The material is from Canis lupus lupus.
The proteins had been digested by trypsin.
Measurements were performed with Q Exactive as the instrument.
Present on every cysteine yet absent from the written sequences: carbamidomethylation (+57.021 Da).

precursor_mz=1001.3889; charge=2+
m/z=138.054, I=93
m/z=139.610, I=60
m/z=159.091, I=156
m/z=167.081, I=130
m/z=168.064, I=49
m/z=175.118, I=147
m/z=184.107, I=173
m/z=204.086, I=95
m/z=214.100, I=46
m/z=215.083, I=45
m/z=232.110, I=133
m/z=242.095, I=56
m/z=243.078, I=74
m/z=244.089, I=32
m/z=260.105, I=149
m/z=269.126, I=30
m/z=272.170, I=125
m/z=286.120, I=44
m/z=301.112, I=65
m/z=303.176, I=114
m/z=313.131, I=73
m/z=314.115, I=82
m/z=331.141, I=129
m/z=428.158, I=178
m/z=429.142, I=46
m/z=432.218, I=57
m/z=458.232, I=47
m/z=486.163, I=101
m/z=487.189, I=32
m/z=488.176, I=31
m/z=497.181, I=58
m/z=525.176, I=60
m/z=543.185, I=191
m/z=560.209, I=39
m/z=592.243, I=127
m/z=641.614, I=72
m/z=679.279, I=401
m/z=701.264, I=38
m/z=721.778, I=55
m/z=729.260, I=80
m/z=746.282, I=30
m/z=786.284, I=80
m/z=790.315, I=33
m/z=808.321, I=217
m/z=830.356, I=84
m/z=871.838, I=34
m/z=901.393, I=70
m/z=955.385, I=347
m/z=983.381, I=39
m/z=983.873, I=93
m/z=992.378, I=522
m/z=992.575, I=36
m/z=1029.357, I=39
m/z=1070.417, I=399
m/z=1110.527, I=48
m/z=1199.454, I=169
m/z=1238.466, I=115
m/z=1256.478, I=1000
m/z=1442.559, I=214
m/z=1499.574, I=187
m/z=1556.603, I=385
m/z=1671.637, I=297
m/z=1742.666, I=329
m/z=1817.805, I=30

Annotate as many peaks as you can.
immonium W at 159.091, y1 at 175.118, a2 at 232.110, b2-H2O at 242.095, b2-NH3 at 243.078, int(ADG) at 244.089, b2 at 260.105, int(ADGG) at 301.112, y2 at 303.176, b3-H2O at 313.131, b3-NH3 at 314.115, b3 at 331.141, b4-H2O at 428.158, b4-NH3 at 429.142, y3 at 432.218, b5-NH3 at 486.163, int(WGED) at 488.176, b6-NH3 at 543.185, b6 at 560.209, y4 at 592.243, y5 at 679.279, y11²⁺ at 721.778, b7-NH3 at 729.260, b7 at 746.282, b8-NH3 at 786.284, y6-H2O at 790.315, y6 at 808.321, y15²⁺ at 871.838, y7 at 955.385, p-H2O²⁺ at 992.378, b10-H2O at 1029.357, y8 at 1070.417, y9 at 1199.454, y10-H2O at 1238.466, y10 at 1256.478, y11 at 1442.559, y12 at 1499.574, y13 at 1556.603, y14 at 1671.637, y15 at 1742.666

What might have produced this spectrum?
QMADGGWGEDFESCEQR, 99%